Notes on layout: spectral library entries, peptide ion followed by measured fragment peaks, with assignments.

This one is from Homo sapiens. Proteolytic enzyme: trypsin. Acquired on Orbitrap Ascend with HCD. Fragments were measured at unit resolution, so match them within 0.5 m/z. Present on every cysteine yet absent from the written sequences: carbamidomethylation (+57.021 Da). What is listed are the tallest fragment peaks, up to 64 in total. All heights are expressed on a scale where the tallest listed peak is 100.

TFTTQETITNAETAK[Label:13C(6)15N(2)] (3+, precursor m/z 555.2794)
143.0 9
155.2 10 y1
157.1 9
169.1 7
185.1 21
187.2 8
203.1 9
213.1 8
216.1 8
221.1 48 a2
249.1 15 b2
258.1 13
262.0 14
294.2 14
309.0 8
313.2 8
327.2 9 y3
332.1 7 b3-H2O
350.1 8
369.3 12
381.1 9
397.2 8
416.2 7
433.3 8
438.2 8 y4-H2O
441.2 16
442.2 17
446.2 12
450.1 7
454.8 9
456.3 17 y4
480.3 10
490.3 7
499.3 25
500.3 13
512.3 23 b9++
524.4 10
527.3 22 y5
537.2 10
538.1 15
543.3 14 y10++
561.3 15 b5-H2O
580.3 8
598.3 8
641.4 34 y6
652.4 7
666.3 7
681.5 7
682.5 17
683.5 10
690.5 12
725.4 7 y7-NH3
730.3 9
741.4 9
742.5 100 y7
773.4 14
781.6 9
791.4 13 b7-H2O
796.5 11
809.3 9 b7
824.5 46
855.5 22 y8
956.6 10 y9
996.6 15
Certainty: 99%